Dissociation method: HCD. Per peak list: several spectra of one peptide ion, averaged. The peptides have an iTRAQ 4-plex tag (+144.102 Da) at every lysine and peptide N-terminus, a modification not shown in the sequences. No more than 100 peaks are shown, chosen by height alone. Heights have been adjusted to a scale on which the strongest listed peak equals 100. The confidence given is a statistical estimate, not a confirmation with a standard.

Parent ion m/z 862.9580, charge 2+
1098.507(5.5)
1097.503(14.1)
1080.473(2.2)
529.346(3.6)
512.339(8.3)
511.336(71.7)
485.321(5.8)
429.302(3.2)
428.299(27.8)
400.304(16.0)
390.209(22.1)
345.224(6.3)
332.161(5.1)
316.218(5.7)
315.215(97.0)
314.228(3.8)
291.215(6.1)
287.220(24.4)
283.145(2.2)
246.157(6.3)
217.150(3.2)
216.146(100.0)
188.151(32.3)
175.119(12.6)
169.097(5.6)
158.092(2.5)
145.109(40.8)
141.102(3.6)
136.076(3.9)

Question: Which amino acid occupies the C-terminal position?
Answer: That is arginine (R).

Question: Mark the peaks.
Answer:
136.076 immonium Y
141.102 internal PA-CO
145.109 tag ion
158.092 y1-NH3
169.097 internal PA
175.119 y1
188.151 a1
216.146 b1
217.150 b1 13C
287.220 a2
315.215 b2
316.218 b2 13C
332.161 internal PAY
390.209 y3
400.304 a3
428.299 b3
429.302 b3 13C
511.336 b4-H2O
512.339 b4-H2O 13C
529.346 b4
1080.473 y9-NH3
1097.503 y9
1098.507 y9 13C

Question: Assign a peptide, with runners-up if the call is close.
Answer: AVITVPAYFNDSQR
Assignment confidence: 0.99
Other candidates: none found

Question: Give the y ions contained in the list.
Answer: y1, y3 and y9.

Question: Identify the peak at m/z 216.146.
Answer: That peak, m/z 216.146, is b1: the first residue (A), charge 1+.

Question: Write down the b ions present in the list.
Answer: b1, b2, b3 and b4.

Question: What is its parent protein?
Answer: Heat shock 70 kDa protein 7, chloroplastic (HSP70-7, Q9LTX9), residues 214 to 227 (other genes whose proteins hold it: 1).